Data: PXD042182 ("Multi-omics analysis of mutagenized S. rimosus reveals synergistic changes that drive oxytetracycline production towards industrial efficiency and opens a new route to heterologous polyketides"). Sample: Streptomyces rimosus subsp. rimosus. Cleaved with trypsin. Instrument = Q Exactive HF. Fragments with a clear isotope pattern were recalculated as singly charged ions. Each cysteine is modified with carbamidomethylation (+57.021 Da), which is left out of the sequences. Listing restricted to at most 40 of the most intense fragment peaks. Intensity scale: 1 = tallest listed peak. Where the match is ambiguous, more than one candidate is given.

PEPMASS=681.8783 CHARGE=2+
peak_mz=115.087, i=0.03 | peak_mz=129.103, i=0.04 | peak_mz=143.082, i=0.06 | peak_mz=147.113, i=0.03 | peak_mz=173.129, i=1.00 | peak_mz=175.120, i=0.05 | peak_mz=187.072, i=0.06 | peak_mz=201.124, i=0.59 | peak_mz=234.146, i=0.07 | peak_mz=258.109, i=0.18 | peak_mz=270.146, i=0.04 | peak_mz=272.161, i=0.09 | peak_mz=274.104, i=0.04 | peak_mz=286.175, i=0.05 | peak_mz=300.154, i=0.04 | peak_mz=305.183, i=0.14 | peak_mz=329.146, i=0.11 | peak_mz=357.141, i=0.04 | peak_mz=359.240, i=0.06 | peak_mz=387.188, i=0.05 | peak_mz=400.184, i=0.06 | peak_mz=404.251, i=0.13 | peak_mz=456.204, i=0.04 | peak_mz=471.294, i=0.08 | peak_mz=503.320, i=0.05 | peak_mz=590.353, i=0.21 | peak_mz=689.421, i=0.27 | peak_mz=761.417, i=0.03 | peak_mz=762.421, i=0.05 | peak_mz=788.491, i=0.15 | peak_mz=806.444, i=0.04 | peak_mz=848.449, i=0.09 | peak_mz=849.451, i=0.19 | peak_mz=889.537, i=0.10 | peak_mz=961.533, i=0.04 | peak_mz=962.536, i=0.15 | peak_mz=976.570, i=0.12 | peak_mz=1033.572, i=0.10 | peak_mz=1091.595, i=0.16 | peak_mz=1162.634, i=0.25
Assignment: SLADSTVVSVVASK
Conf.: 0.99
Molecular formula: C58H103N15O22; Precursor error: +1.3 ppm; Share of listed intensity explained: 72%; Bond coverage: 12 of 13; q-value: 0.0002; Order not shown by the fragments: S1-L2
Ions assigned:
peak_mz=115.087, i=0.03, label=? | peak_mz=129.103, i=0.04, label=y1-H2O | peak_mz=143.082, i=0.06, label=? | peak_mz=147.113, i=0.03, label=y1 | peak_mz=173.129, i=1.00, label=a2 | peak_mz=175.120, i=0.05, label=? | peak_mz=187.072, i=0.06, label=AD internal | peak_mz=201.124, i=0.59, label=b2 | peak_mz=234.146, i=0.07, label=y2 | peak_mz=258.109, i=0.18, label=? | peak_mz=270.146, i=0.04, label=? | peak_mz=272.161, i=0.09, label=b3 | peak_mz=274.104, i=0.04, label=ADS internal | peak_mz=286.175, i=0.05, label=VVS internal | peak_mz=300.154, i=0.04, label=LAD internal | peak_mz=305.183, i=0.14, label=y3 | peak_mz=329.146, i=0.11, label=? | peak_mz=357.141, i=0.04, label=? | peak_mz=359.240, i=0.06, label=? | peak_mz=387.188, i=0.05, label=b4 | peak_mz=400.184, i=0.06, label=? | peak_mz=404.251, i=0.13, label=y4 | peak_mz=456.204, i=0.04, label=? | peak_mz=471.294, i=0.08, label=? | peak_mz=503.320, i=0.05, label=y5 | peak_mz=590.353, i=0.21, label=y6 | peak_mz=689.421, i=0.27, label=y7 | peak_mz=761.417, i=0.03, label=? | peak_mz=762.421, i=0.05, label=? | peak_mz=788.491, i=0.15, label=y8 | peak_mz=806.444, i=0.04, label=? | peak_mz=848.449, i=0.09, label=? | peak_mz=849.451, i=0.19, label=? | peak_mz=889.537, i=0.10, label=y9 | peak_mz=961.533, i=0.04, label=? | peak_mz=962.536, i=0.15, label=? | peak_mz=976.570, i=0.12, label=y10 | peak_mz=1033.572, i=0.10, label=? | peak_mz=1091.595, i=0.16, label=y11 | peak_mz=1162.634, i=0.25, label=y12